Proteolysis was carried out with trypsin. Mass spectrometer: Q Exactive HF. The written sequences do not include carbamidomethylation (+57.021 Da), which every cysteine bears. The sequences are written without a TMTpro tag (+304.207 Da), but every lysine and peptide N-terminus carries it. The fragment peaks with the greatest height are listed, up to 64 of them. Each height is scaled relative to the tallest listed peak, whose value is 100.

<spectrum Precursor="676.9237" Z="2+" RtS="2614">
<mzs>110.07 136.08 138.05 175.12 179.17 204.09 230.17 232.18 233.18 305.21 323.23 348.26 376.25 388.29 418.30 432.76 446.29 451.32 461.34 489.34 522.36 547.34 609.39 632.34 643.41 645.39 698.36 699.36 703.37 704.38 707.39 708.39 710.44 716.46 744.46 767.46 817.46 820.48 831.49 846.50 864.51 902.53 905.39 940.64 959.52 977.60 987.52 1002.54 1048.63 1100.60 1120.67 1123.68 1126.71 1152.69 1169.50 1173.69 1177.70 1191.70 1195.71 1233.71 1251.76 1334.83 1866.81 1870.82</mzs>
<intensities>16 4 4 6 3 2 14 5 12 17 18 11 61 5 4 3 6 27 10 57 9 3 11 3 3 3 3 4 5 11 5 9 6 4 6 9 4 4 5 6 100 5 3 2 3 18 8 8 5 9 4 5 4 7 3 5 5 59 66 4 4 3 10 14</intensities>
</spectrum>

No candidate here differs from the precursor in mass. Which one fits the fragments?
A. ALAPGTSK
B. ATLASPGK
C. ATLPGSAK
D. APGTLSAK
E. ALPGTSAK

It's E: ALPGTSAK.

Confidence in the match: 99%
Assignments: 451.32 (y(1)) | 522.36 (y(2)) | 609.39 (y(3)) | 710.44 (y(4)) | 767.46 (y(5)) | 864.51 (y(6)) | 432.76 (y(6)²⁺) | 977.60 (y(7)) | 376.25 (b(1)) | 489.34 (b(2)) | 643.41 (b(4)) | 744.46 (b(5)) | 831.49 (b(6)) | 902.53 (b(7)) | 846.50 (y(6)-H2O) | 348.26 (a(1)) | 461.34 (a(2)) | 716.46 (a(5)) | 305.21 (intact tag)